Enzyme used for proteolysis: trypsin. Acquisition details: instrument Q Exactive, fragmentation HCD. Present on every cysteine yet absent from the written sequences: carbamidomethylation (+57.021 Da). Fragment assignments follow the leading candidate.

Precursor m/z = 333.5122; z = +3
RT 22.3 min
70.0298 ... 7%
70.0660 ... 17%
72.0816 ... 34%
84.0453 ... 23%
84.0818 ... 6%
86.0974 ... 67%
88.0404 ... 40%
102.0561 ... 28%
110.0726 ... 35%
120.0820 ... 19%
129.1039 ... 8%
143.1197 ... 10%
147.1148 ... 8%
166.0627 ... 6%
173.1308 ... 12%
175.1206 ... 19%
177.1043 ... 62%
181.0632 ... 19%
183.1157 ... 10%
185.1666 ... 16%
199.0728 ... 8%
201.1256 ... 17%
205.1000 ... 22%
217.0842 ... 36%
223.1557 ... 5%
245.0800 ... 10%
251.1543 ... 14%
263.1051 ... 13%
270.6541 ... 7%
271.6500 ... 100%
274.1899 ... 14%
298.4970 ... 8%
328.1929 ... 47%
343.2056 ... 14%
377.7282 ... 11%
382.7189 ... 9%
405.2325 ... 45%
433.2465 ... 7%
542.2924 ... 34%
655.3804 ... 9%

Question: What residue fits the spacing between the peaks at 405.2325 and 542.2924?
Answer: Between the peaks lies a gap of 137.0599, matching histidine (H), for which the residue mass is 137.0589.

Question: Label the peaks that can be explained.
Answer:
m/z 175.1206: y_1 +R
m/z 274.1899: y_2 +V
m/z 405.2325: y_3 +M
m/z 542.2924: y_4 +H
m/z 271.6500: y_4^2+
m/z 655.3804: y_5 +L
m/z 328.1929: y_5^2+
m/z 377.7282: y_6^2+ +V
m/z 245.0800: b_2 +DE
m/z 433.2465: y_7-H2O^2+
m/z 88.0404: a_1
m/z 217.0842: a_2
m/z 223.1557: internal LH-CO
m/z 251.1543: internal LH
m/z 72.0816: immonium V
m/z 84.0453: immonium E-H2O
m/z 86.0974: immonium L/I
m/z 102.0561: immonium E
m/z 110.0726: immonium H

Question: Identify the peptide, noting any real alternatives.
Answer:
1. DEVLHMVR 99%